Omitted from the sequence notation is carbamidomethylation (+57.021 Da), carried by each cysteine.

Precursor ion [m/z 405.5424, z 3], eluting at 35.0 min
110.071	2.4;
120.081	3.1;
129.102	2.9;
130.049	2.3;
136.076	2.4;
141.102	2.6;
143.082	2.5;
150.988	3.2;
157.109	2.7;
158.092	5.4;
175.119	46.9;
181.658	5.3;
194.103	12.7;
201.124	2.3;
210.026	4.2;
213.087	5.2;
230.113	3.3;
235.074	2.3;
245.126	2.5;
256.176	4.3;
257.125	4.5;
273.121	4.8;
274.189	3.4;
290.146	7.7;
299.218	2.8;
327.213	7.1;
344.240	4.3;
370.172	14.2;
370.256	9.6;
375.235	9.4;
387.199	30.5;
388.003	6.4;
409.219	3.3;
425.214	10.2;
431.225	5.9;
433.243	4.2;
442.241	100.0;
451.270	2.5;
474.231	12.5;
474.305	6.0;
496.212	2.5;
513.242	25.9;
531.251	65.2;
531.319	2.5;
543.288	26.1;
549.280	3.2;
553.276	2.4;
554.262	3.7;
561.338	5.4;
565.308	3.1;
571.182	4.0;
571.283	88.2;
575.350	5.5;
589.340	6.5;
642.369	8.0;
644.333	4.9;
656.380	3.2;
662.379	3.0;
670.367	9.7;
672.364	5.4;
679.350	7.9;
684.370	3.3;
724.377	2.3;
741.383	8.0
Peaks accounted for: y1 +R at 175.119, y2 +D at 290.146, y3 +P at 387.199, y3^2+ at 194.103, y4 +S at 474.231, y5 +G at 531.251, y6 +L at 644.333, b2 +RV at 256.176, b3 +A at 327.213, b4 +D at 442.241, b5 +E at 571.283, b6 +L at 684.370, b7 +G at 741.383, y1-H2O at 157.109, y1-NH3 at 158.092, y2-NH3 at 273.121, y3-NH3 at 370.172, y5-H2O at 513.242, y5-H2O^2+ at 257.125, b2-NH3^2+ at 120.081, b4-NH3 at 425.214, b5-H2O at 553.276, b5-NH3 at 554.262, a3 at 299.218, a5 at 543.288, internal PD at 213.087
Call: RVADELGSPDR (0.99)
Chemical formula: C49H83N17O19 | Error: +0.2 ppm | Share of listed intensity explained: 75% | Backbone bonds with an ion: 9 of 10 | Protein's organism: Mycobacterium tuberculosis | Order not fixed by the main ion series: R1-V2

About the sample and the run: Sample from Mycobacterium tuberculosis H37Rv. Proteins were proteolysed with trypsin. The mass spectrometer used for acquisition was Orbitrap Eclipse.